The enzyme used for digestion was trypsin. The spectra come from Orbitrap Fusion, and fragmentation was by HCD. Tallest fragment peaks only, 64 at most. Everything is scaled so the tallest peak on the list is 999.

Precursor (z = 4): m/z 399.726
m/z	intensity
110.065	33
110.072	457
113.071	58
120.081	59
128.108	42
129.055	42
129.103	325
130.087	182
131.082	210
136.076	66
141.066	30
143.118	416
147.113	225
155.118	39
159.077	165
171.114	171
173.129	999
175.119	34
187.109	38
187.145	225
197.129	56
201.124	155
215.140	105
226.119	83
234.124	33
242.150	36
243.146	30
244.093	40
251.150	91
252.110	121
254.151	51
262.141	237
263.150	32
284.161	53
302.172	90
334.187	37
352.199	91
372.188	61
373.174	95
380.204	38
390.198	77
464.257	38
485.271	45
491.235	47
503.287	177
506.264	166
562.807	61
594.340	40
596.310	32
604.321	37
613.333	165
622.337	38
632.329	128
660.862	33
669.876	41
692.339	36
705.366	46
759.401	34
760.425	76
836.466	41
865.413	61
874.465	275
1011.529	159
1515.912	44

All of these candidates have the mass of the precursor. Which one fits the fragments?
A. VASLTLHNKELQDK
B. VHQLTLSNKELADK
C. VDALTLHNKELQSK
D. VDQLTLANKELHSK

Answer: A (VASLTLHNKELQDK).

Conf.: 99%
Peaks accounted for: 110.072 [immonium H], 129.103 [y(1)-H2O+], 130.087 [y(1)-NH3+], 131.082 [int(AS-CO)], 141.066 [int(AS-H2O)], 143.118 [a(2)+], 147.113 [y(1)+], 159.077 [int(AS)], 171.114 [b(2)+], 173.129 [int(SL-CO)], 187.145 [int(LT-CO)], 197.129 [int(LT-H2O)], 201.124 [int(SL)], 215.140 [int(LT)], 242.150 [int(LQ)], 243.146 [int(NK)], 244.093 [int(QD)], 251.150 [int(LH)], 252.110 [int(HN)], 262.141 [y(2)+], 284.161 [int(SLT-H2O)], 302.172 [int(SLT)], 334.187 [int(TLH-H2O)], 352.199 [int(TLH)], 372.188 [y(3)-H2O+], 373.174 [y(3)-NH3+], 380.204 [int(HNK)], 390.198 [y(3)+], 485.271 [y(4)-H2O+], 503.287 [y(4)+], 506.264 [y(8)++], 562.807 [y(9)++], 604.321 [y(10)-H2O++], 613.333 [y(10)++], 632.329 [y(5)+], 660.862 [y(11)-H2O++], 669.876 [y(11)++], 760.425 [y(6)+], 836.466 [b(8)+], 874.465 [y(7)+], 1011.529 [y(8)+]